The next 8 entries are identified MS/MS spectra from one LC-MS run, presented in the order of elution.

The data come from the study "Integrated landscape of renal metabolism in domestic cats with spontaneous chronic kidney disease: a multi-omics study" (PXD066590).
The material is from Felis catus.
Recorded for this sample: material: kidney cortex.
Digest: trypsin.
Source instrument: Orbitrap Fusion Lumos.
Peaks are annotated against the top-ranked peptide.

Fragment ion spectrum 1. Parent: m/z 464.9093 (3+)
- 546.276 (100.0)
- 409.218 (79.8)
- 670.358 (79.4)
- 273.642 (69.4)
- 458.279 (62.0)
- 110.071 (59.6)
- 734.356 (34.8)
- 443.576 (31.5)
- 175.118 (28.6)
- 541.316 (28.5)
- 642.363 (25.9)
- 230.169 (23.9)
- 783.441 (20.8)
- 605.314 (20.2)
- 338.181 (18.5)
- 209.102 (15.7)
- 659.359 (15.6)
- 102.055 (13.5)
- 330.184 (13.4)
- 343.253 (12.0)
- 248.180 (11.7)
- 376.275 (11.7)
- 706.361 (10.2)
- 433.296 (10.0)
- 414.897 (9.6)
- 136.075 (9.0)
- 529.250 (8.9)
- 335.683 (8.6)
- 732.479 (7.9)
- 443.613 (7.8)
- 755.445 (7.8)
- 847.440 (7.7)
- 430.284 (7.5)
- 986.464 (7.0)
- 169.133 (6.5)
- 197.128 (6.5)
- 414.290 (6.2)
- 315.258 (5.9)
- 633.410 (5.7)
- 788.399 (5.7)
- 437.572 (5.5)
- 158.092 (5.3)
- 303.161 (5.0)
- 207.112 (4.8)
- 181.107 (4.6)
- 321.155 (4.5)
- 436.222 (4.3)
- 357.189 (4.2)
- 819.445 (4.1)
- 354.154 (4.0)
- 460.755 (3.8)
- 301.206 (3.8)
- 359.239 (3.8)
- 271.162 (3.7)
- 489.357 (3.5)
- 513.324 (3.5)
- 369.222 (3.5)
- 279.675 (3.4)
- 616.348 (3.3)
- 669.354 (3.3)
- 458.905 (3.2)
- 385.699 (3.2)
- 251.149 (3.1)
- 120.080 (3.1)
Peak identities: immonium E 102.055 | immonium H 110.071 | immonium Y 136.075 | y1-NH3 158.092 | y1 175.118 | internal-HA-CO 181.107 | internal-HA 209.102 | intact tag 230.169 | internal-IH 251.149 | y4++ 273.642 | a1 315.258 | y2-NH3 321.155 | y5++ 330.184 | y2 338.181 | b1 343.253 | y6-H2O++ 385.699 | y3 409.218 | a2 430.284 | p-CH4SO+++ 443.576 | b2 458.279 | p-H2O+++ 458.905 | y4-NH3 529.250 | b3-CH4SO 541.316 | y4 546.276 | b3 605.314 | y5 659.359 | b4-CH4SO 670.358 | a4 706.361 | b4 734.356 | b5-CH4SO 783.441 | y6 788.399 | a5 819.445 | b5 847.440 | y8-CH4SO 986.464
Assignment: [+229.1629]-LDM[+15.9949]EIHAYR (confidence 0.99)
Chemical formula: C58[13C]4H98N15[15N]O18S
Precursor mass error: -0.7 ppm
Backbone bonds with an ion: 8 of 8
Protein match: Lamin A/C (LMNA, A0ABI7X951)

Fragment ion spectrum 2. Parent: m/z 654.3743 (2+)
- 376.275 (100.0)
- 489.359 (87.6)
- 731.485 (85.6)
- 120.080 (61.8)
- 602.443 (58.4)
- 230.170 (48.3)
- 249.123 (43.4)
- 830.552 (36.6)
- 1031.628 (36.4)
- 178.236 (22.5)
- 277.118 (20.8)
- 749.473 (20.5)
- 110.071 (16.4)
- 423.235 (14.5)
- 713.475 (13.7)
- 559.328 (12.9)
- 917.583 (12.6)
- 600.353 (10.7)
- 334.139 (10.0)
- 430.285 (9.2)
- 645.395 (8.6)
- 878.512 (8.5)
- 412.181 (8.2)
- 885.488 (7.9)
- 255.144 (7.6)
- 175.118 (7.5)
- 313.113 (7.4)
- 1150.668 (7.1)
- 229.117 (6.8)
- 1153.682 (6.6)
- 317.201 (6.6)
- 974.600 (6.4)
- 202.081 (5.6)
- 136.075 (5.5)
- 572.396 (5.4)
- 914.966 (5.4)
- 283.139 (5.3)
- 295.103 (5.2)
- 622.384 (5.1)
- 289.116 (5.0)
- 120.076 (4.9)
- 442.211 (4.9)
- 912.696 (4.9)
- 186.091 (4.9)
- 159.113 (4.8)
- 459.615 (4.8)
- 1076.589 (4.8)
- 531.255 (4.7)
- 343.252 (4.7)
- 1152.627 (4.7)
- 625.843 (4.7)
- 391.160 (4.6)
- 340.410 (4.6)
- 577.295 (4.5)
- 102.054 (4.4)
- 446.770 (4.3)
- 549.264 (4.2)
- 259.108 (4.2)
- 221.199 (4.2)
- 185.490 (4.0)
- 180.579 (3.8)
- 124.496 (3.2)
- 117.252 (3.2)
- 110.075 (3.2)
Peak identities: immonium E 102.054 | immonium F 120.080 | internal-GGS 202.081 | internal-VE 229.117 | intact tag 230.170 | a2 249.123 | b2-H2O 259.108 | b2 277.118 | b3 334.139 | y1 376.275 | b4 391.160 | y2 489.359 | y3 602.443 | y4-H2O 713.475 | y4 731.485 | y5 830.552 | y6 917.583 | y7 974.600 | y8 1031.628
Assignment: FEGGSVELLK[+229.1629] (confidence 0.99)
Chemical formula: C57[13C]4H99N12[15N]O18
Precursor mass error: +0.4 ppm
Backbone bonds with an ion: 8 of 9
Protein match: enoyl-CoA hydratase (HADHA, A0ABI7XMS2)

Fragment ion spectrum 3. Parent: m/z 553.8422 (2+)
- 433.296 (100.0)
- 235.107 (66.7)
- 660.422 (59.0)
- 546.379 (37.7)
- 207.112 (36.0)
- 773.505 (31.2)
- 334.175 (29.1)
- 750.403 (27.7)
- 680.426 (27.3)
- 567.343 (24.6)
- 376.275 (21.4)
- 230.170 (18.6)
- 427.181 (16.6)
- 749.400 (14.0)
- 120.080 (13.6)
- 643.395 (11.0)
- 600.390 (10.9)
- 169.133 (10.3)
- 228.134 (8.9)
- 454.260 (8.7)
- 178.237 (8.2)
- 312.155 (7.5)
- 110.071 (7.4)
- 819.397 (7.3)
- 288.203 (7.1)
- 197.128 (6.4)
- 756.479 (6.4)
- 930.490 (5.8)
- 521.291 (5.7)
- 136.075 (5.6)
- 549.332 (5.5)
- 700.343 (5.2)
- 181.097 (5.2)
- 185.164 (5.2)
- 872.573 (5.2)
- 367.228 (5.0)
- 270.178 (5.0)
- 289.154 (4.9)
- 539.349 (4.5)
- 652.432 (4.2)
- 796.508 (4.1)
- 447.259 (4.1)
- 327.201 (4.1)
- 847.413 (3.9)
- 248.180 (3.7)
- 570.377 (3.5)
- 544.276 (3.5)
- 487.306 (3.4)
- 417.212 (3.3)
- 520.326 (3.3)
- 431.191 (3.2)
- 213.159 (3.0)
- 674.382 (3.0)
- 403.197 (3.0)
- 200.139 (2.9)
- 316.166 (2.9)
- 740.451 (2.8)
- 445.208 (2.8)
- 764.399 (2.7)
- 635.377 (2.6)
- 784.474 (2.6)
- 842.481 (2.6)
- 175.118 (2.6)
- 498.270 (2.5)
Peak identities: immonium F 120.080 | internal-VL-CO 185.164 | internal-LN-CO 200.139 | a2 207.112 | internal-VL 213.159 | internal-LN 228.134 | intact tag 230.170 | b2 235.107 | b3-H2O 316.166 | internal-VLN 327.201 | b3 334.175 | y1 376.275 | y2 433.296 | b4 447.259 | b5-NH3 544.276 | y3 546.379 | y4-NH3 643.395 | y4 660.422 | b6 674.382 | y5-NH3 756.479 | y5 773.505 | y6 872.573
Assignment: SFVLNLGK[+229.1629] (confidence 0.99)
Chemical formula: C49[13C]4H88N11[15N]O13
Precursor mass error: +0.0 ppm
Backbone bonds with an ion: 6 of 7
Protein match: Galectin (LGALS1, A0ABI8A295)

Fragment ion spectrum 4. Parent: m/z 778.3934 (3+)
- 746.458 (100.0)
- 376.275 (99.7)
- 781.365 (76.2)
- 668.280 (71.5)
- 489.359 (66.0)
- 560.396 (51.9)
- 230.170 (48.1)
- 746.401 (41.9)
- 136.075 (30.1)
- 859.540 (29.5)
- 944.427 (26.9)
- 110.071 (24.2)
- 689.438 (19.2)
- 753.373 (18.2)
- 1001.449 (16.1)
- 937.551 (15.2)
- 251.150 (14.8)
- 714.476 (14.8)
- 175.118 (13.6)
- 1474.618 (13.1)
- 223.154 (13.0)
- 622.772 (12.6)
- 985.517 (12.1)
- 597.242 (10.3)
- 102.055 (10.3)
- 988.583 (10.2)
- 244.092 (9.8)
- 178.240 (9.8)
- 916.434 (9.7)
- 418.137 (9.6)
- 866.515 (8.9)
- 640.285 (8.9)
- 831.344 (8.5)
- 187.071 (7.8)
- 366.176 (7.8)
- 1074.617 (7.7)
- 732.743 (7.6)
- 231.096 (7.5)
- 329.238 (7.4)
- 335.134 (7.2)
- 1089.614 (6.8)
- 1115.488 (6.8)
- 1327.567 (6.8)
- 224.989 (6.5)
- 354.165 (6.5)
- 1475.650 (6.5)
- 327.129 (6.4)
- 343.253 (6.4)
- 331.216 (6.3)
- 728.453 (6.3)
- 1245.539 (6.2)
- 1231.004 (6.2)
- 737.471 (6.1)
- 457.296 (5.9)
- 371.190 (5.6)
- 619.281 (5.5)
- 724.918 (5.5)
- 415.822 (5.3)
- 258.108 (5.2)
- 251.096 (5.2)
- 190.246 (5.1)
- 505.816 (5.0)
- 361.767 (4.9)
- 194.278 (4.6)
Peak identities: immonium E 102.055 | immonium H 110.071 | immonium Y 136.075 | internal-GE 187.071 | a2 223.154 | intact tag 230.170 | internal-ET 231.096 | internal-NE 244.092 | b2 251.150 | internal-GEA 258.108 | internal-YGN 335.134 | b3 366.176 | internal-IGEA 371.190 | y1 376.275 | internal-DC[+57.0215]AA 418.137 | y2 489.359 | y3 560.396 | b5 597.242 | b11++ 622.772 | a6 640.285 | b6 668.280 | y4 689.438 | y5-H2O 728.453 | y5 746.458 | a7 753.373 | b7 781.365 | y6 859.540 | a8 916.434 | b8 944.427 | y7 988.583 | b9 1001.449 | b10 1115.488 | b12-H2O 1327.567 | b13 1474.618
Assignment: HIDC[+57.0215]AAIYGNETEIGEALK[+229.1629] (confidence 0.99)
Chemical formula: C98[13C]4H162N25[15N]O34S
Precursor mass error: +0.5 ppm
Backbone bonds with an ion: 16 of 18
Protein match: Aldo-keto reductase family 1 member A1 (AKR1A1, A0ABI8A098)

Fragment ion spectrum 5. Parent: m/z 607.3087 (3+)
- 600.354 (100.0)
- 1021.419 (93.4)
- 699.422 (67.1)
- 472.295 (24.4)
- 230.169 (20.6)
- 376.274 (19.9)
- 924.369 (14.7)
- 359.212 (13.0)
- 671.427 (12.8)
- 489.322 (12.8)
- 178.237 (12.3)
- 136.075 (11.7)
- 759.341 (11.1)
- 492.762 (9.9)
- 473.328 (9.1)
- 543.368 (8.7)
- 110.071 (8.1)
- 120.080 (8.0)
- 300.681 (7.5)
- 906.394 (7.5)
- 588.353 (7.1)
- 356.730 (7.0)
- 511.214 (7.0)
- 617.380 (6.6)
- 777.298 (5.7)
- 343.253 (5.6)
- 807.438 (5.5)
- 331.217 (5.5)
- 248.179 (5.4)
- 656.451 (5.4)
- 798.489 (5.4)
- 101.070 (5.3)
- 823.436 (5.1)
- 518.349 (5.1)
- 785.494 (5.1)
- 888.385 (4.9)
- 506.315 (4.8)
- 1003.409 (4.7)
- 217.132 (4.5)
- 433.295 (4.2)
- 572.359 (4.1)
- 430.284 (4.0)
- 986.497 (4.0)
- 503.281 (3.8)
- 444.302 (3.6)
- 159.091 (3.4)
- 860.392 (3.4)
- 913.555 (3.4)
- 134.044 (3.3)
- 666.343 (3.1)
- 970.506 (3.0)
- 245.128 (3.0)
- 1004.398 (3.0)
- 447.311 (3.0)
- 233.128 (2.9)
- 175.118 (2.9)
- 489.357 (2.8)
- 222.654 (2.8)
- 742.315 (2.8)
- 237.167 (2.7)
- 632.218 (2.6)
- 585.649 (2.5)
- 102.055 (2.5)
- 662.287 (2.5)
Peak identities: immonium Q 101.070 | immonium E 102.055 | immonium F 120.080 | y1 134.044 | internal-PF-CO 217.132 | intact tag 230.169 | internal-PF 245.128 | a1 331.217 | b1 359.212 | a2 444.302 | b2 472.295 | y8++ 511.214 | a3 572.359 | b3 600.354 | y5-NH3 632.218 | a4 671.427 | b4 699.422 | internal-PFQRDD 759.341 | y6 777.298 | b5 798.489 | y7 924.369 | y8-H2O 1003.409 | y8-NH3 1004.398 | y8 1021.419
Assignment: [+229.1629]-EIQVVPFQRDDED via the M+1 peak (confidence 0.99)
Chemical formula: C76[13C]4H124N19[15N]O28
Backbone bonds with an ion: 8 of 12
Protein match: Inositol-1-monophosphatase (IMPA1, A0ABI7W7E2)

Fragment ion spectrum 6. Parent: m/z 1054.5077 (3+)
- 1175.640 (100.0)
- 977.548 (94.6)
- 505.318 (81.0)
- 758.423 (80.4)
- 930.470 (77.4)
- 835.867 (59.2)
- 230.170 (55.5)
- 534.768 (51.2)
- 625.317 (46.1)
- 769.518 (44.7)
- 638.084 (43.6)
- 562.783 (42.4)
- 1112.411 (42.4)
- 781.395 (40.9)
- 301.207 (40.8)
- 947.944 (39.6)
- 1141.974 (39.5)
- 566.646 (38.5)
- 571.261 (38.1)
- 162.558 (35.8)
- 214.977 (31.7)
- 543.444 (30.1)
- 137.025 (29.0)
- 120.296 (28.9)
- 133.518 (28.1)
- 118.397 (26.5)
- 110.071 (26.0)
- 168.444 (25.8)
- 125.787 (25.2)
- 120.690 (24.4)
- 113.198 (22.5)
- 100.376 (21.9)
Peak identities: immonium H 110.071 | intact tag 230.170 | b1 301.207 | y2 505.318 | b10++ 562.783 | b6 758.423 | b15++ 835.867 | b8 930.470 | y6 977.548 | y8 1175.640
Assignment: [+229.1629]-ATGLAN[+0.9840]GDHGMEGNDTAGSPTPFLDEK[+229.1629] (confidence 0.85)
Chemical formula: C128[13C]8H211N33[15N]2O49S
Precursor mass error: -0.4 ppm
Backbone bonds with an ion: 8 of 26
Protein match: Microtubule-associated protein (MAP4, A0ABI8AQJ9)

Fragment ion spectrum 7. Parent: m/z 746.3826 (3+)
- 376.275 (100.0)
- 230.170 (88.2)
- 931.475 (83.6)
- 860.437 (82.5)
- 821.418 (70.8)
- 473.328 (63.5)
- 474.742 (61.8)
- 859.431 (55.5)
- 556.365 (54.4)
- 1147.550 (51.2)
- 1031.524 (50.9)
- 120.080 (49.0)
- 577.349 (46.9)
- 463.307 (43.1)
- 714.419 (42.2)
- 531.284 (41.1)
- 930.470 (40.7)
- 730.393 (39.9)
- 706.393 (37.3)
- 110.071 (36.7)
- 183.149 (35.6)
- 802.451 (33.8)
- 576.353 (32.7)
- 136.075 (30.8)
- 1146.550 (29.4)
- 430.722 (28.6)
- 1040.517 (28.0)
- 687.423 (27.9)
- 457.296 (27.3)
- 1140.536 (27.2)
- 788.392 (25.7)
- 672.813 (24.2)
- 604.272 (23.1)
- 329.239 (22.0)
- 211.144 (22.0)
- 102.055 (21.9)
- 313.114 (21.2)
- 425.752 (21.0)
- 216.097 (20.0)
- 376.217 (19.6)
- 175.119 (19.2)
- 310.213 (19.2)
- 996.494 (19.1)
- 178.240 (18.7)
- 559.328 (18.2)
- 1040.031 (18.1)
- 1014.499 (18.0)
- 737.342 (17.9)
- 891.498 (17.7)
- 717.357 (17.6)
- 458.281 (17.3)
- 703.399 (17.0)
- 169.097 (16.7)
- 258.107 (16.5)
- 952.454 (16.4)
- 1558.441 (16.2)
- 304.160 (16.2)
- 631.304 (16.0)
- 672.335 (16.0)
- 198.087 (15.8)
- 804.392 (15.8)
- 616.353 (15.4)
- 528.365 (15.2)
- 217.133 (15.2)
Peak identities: immonium E 102.055 | immonium F 120.080 | intact tag 230.170 | internal-PLV 310.213 | y1 376.275 | y2 463.307 | y3 577.349 | b5 604.272 | y4 706.393 | b6 717.357 | b7 788.392 | y5-NH3 804.392 | y5 821.418 | y6 952.454 | y8 1140.536
Assignment: FAQEQIAPLVSTMDENSK[+229.1629] (confidence 0.99)
Chemical formula: C94[13C]4H158N23[15N]O33S
Precursor mass error: +0.5 ppm
Backbone bonds with an ion: 10 of 17
Protein match: Short/branched chain specific acyl-CoA dehydrogenase, mitochondrial (ACADSB, A0ABI7X857)

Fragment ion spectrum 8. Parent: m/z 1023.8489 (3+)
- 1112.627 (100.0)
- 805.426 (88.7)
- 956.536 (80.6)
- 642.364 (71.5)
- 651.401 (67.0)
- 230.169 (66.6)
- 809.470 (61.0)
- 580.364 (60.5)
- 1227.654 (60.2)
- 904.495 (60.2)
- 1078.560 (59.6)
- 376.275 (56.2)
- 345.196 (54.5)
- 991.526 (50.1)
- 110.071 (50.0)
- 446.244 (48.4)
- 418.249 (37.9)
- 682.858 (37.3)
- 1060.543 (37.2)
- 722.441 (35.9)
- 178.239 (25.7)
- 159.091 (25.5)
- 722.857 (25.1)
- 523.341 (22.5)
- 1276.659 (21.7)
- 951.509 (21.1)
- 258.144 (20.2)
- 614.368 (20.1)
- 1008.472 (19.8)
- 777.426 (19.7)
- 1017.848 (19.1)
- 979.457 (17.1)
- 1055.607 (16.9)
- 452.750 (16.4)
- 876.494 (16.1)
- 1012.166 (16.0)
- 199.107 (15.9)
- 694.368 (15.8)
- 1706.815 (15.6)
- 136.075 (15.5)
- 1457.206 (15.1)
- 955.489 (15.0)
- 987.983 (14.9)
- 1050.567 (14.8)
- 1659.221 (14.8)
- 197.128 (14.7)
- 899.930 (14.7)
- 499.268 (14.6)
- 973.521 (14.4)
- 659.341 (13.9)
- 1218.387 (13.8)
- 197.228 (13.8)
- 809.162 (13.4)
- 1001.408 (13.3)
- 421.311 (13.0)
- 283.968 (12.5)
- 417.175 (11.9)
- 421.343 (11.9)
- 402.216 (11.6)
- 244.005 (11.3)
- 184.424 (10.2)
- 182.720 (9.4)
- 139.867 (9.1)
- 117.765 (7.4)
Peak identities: immonium H 110.071 | immonium Y 136.075 | immonium W 159.091 | internal-PV 197.128 | internal-TP 199.107 | intact tag 230.169 | b1 345.196 | y1 376.275 | internal-TWE 417.175 | a2 418.249 | b2 446.244 | y2 523.341 | y3 580.364 | a4 614.368 | b4 642.364 | y4 651.401 | y11++ 682.858 | y5 722.441 | b5 805.426 | y6 809.470 | b6 904.495 | y7 956.536 | b7-H2O 973.521 | b15++ 979.457 | y16-NH3++ 987.983 | b7 991.526 | p-H2O+++ 1017.848 | a8 1050.567 | y8 1055.607 | b8-H2O 1060.543 | b8 1078.560 | y9 1112.627 | y10 1227.654 | b10 1276.659
Assignment: [+229.1629]-DTPVYVSSPTWENHN[+0.9840]GVFSAAGFK[+229.1629] (confidence 0.99)
Chemical formula: C135[13C]8H207N31[15N]2O42
Precursor mass error: -1.2 ppm
Backbone bonds with an ion: 19 of 23
Protein match: Aspartate aminotransferase (GOT1, A0ABI7YEG4)